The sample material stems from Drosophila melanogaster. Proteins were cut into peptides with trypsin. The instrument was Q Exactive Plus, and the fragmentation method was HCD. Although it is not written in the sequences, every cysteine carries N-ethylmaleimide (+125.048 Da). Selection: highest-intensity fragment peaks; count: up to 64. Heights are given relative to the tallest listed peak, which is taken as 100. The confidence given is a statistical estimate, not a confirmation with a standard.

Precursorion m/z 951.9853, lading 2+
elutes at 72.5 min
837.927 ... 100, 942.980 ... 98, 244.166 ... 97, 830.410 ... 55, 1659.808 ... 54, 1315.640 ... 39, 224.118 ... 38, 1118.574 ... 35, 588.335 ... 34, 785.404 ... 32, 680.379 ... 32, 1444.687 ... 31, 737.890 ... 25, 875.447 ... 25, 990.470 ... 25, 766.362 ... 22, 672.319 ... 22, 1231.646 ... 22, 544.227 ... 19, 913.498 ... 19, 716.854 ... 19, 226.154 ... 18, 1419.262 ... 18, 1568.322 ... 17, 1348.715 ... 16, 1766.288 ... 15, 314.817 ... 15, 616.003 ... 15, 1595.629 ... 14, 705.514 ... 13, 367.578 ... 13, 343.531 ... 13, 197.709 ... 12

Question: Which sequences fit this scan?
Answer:
  LDAEDKIKDATDESKPK [confident]

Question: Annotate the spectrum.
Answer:
y2-H2O	226.154
y2	244.166
b5	544.227
y5	588.335
b6	672.319
y12++	680.379
y13++	737.890
b14++	766.362
b7	785.404
b15++	830.410
y15++	837.927
y8	875.447
b8	913.498
parent-H2O++	942.980
y9	990.470
y10	1118.574
y11	1231.646
b12	1315.640
b13	1444.687
b15	1659.808

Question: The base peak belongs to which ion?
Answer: You are looking at y15++ at m/z 837.927, which corresponds to the last 15 residues (AEDKIKDATDESKPK), charge 2+.

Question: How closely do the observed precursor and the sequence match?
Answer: Calc. m/z 951.9864, error -1.1 ppm.